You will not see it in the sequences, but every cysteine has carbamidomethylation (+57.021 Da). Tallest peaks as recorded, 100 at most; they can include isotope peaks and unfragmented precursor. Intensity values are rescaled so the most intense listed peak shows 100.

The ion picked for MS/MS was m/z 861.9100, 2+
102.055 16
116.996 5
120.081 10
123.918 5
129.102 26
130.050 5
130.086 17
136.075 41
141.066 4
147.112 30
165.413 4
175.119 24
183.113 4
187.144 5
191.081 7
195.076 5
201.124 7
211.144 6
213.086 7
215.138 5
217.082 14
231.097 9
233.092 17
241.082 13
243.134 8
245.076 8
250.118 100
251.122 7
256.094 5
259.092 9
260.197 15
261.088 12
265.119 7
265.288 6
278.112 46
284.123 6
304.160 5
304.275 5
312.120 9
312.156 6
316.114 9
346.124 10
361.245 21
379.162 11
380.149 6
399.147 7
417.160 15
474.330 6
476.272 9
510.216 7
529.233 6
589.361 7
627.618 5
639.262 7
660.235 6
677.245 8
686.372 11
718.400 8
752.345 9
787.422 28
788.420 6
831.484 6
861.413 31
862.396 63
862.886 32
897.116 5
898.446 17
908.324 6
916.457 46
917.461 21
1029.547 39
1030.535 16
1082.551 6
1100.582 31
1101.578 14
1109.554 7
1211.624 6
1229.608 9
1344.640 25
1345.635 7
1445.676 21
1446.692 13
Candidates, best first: {"NYTDEAIETD(-18.01)DLTIK": "75%", "NYTDEAIETDD(-18.01)LTIK": "10%", "something else": "15%"}
The site of the modification is ambiguous.
From protein: Proteasome subunit alpha type-7 (PSMA7, O14818)
Observed mass: 1721.805 Da
Ion assignments for the leading candidate:
- 147.112: y1 +K
- 260.197: y2 +I
- 361.245: y3 +T
- 474.330: y4 +L
- 589.361: y5 +D
- 686.372: y6 +D(-18.01)
- 787.422: y7 +T
- 916.457: y8 +E
- 1029.547: y9 +I
- 1100.582: y10 +A
- 1229.608: y11 +E
- 1344.640: y12 +D
- 1445.676: y13 +T
- 278.112: b2 +NY
- 379.162: b3 +T
- 129.102: y1-H2O
- 130.086: y1-NH3
- 898.446: y8-H2O
- 1211.624: y11-H2O
- 261.088: b2-NH3
- 677.245: b6-NH3
- 250.118: a2
- 187.144: internal LT-CO
- 213.086: internal ET-H2O
- 215.138: internal LT
- 217.082: internal TD
- 231.097: internal ET
- 243.134: internal IE
- 245.076: internal DE
- 265.119: internal YT
- 316.114: internal DEA
- 346.124: internal TDE
- 417.160: internal TDEA
- 102.055: imm E
- 136.075: imm Y
- 251.122: a2 isotope
- 788.420: y7 isotope
- 917.461: y8 isotope
- 1101.578: y10 isotope
- 1345.635: y12 isotope

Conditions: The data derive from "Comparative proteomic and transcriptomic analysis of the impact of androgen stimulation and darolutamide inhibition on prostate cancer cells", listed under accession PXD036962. The analysed material came from Homo sapiens. Conditions of this sample: strain: VCaP; material: prostate cancer cell line. Digestion protease: trypsin. Acquisition details: instrument Q Exactive Plus, fragmentation HCD.